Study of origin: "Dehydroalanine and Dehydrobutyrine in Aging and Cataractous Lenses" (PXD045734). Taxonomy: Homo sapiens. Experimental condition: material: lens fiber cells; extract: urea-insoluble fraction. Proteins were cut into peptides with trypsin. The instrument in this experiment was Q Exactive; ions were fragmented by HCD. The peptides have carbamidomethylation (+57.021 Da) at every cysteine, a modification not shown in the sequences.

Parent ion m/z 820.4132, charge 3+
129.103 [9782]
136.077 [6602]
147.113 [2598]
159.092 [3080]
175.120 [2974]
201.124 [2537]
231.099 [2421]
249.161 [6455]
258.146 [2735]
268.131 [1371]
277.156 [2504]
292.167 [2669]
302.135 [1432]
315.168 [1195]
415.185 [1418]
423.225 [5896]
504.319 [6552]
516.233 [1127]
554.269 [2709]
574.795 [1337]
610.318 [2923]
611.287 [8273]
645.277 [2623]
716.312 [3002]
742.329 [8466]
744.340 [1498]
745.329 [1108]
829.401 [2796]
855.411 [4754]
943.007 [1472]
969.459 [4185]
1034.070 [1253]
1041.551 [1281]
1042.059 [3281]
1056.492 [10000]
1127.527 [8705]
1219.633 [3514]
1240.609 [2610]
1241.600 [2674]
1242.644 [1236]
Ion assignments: 147.113 -> y1 +K | 423.225 -> y3 +FE | 554.269 -> y4 +M | 611.287 -> y5 +G | 742.329 -> y6 +M | 855.411 -> y7 +L | 969.459 -> y8 +N | 1056.492 -> y9 +S | 1127.527 -> y10 +A | 1240.609 -> y11 +L | 277.156 -> b2 +IY | 504.319 -> b4 +KV | 574.795 -> b10(2+) | 1219.633 -> b11 +A | 610.318 -> b11(2+) | 129.103 -> y1-18 | 258.146 -> y2-18 | 249.161 -> a2 | 231.099 -> internal TE | 292.167 -> internal YK | 302.135 -> internal TEA | 315.168 -> internal SNL | 415.185 -> internal PSTE | 516.233 -> internal PSTET | 645.277 -> internal PSTETE | 136.077 -> imm. Y
Ranked matches:
1. IYKVPSTETEALASNLMGMFEK (99%)
Calculated monoisotopic mass: 2458.2124 Da
Cleavages seen: 13 of 21
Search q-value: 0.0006
Organism: Homo sapiens
Residues whose order the peaks leave open: I1-Y2, K3-V4, P5-E10, F20-E21